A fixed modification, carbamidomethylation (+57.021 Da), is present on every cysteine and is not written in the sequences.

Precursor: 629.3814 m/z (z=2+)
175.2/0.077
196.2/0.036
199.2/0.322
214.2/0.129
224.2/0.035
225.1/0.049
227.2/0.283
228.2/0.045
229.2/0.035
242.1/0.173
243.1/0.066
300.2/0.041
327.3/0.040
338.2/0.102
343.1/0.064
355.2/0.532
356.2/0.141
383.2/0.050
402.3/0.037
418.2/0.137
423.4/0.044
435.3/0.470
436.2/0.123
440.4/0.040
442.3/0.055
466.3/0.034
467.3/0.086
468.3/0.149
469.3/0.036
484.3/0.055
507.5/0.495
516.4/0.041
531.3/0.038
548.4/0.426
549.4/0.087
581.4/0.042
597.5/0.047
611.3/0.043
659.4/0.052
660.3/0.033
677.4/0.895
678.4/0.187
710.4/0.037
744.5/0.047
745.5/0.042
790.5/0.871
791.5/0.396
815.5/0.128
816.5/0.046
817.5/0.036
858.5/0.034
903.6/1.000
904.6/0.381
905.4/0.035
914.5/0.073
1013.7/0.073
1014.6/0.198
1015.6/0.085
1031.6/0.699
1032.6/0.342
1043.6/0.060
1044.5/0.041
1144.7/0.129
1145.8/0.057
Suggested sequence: ILQLLEIPYR
Assignment confidence: 0.99
Modified residues: none
Chemical formula: C60H100N14O15
Monoisotopic mass: 1256.7493 Da
Precursor error: -0.8 ppm
Explained intensity: 83%
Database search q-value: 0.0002
Stretches of unproven order: none
Identified fragments: 175.2 = y1 | 199.2 = a2 | 227.2 = b2 | 327.3 = a3 | 338.2 = y2 | 355.2 = b3 | 356.2 = b3+i | 418.2 = y3-17 | 435.3 = y3 | 436.2 = y3+i | 440.4 = a4 | 468.3 = b4 | 469.3 = b4+i | 507.5 = y8-18^2 | 516.4 = y8^2 | 531.3 = y4-17 | 548.4 = y4 | 549.4 = y4+i | 581.4 = b5 | 659.4 = y5-18 | 677.4 = y5 | 678.4 = y5+i | 710.4 = b6 | 790.5 = y6 | 791.5 = y6+i | 903.6 = y7 | 904.6 = y7+i | 1014.6 = y8-17 | 1015.6 = y8-17+i | 1031.6 = y8 | 1032.6 = y8+i | 1144.7 = y9 | 1145.8 = y9+i

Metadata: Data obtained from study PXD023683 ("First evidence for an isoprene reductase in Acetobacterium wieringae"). Conditions of this sample: organism: enrichment culture (Acetobacterium wieringae and Comamonas sp.); material: cells; medium: H2/bicarbonate minimal medium; treatment: isoprene; time: 10 days. Enzymatic digestion was performed using trypsin. Peptides were fragmented with HCD and the spectra were recorded on Orbitrap Fusion Lumos. Fragments were measured at unit resolution, so match them within 0.5 m/z.